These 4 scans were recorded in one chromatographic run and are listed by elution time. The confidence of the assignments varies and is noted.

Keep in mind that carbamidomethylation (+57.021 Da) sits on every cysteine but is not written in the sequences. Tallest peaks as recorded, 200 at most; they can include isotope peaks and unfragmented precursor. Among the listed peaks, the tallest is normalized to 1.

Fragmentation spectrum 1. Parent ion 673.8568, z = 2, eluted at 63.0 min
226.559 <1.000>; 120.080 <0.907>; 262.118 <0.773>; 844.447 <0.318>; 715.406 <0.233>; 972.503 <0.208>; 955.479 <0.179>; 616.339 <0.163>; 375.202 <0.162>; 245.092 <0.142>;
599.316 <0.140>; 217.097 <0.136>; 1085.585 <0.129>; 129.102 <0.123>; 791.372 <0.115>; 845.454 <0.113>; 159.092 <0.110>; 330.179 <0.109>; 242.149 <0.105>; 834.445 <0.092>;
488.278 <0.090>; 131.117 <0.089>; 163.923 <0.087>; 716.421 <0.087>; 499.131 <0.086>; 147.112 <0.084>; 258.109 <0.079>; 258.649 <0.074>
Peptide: FNLQEVQNNLK
Reliability: 99%
Monoisotopic mass: 1345.6990 Da
Error: +0.0 ppm
Taxon: Fervidobacterium changbaicum
Ions assigned:
m/z 120.080: imm(F)
m/z 129.102: y1-H2O
m/z 147.112: y1
m/z 242.149: internal-LQ
m/z 245.092: b2-NH3
m/z 258.109: internal-QE
m/z 262.118: b2
m/z 375.202: b3
m/z 488.278: y4
m/z 599.316: y5-NH3
m/z 616.339: y5
m/z 715.406: y6
m/z 844.447: y7
m/z 845.454: y7 13C
m/z 955.479: y8-NH3
m/z 972.503: y8
m/z 1085.585: y9

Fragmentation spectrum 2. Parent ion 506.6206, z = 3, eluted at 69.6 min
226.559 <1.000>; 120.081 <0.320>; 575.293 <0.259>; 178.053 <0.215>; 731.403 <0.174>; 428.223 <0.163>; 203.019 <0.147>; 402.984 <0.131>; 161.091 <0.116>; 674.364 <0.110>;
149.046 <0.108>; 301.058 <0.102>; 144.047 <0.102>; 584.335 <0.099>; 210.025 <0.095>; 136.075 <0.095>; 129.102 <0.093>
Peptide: KLNIDFLVFSGHK
Reliability: 90%
Monoisotopic mass: 1516.8402 Da
Error: -0.2 ppm
Ions assigned:
m/z 120.081: imm(F)
m/z 129.102: y1-H2O
m/z 428.223: y4
m/z 575.293: y5
m/z 584.335: b5
m/z 674.364: y6
m/z 731.403: b6

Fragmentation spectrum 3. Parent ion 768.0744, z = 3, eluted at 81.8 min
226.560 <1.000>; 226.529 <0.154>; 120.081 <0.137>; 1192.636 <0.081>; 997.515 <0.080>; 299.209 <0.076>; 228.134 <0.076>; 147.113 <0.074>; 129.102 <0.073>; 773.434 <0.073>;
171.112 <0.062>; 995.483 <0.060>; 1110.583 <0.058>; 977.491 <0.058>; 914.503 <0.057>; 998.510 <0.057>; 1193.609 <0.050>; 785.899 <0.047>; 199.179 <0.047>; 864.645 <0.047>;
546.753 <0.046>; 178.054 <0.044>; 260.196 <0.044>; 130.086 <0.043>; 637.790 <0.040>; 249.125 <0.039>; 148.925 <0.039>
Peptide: IGGVFGEHTVIFSNAGEVVEIK
Reliability: 90%
Monoisotopic mass: 2301.2005 Da
Error: +0.4 ppm
Ions assigned:
m/z 120.081: imm(F)
m/z 129.102: y1-H2O
m/z 130.086: y1-NH3
m/z 147.113: y1
m/z 171.112: b2
m/z 228.134: b3
m/z 260.196: y2
m/z 773.434: y7
m/z 997.515: b10
m/z 998.510: b10 13C
m/z 1110.583: b11
m/z 1192.636: y11

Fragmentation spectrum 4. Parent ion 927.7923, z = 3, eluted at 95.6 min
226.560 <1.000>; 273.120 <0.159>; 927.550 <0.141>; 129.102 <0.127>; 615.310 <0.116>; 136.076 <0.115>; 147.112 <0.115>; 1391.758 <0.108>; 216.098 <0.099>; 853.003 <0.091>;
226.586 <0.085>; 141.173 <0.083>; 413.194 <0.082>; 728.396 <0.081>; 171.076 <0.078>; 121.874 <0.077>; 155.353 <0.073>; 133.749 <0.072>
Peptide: TNGVLIAQFKDDESSYGDILSFYAK
Reliability: 60%
Ions assigned:
m/z 129.102: y1-H2O
m/z 136.076: imm(Y)
m/z 147.112: y1
m/z 216.098: b2
m/z 273.120: b3
m/z 615.310: y5
m/z 728.396: y6

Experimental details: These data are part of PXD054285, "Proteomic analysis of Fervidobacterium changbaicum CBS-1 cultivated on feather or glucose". The sample comes from Fervidobacterium changbaicum. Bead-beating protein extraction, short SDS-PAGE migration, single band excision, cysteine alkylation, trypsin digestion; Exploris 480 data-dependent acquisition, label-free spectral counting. The protein sample was treated with trypsin for digestion. Acquisition instrument: Orbitrap Exploris 480.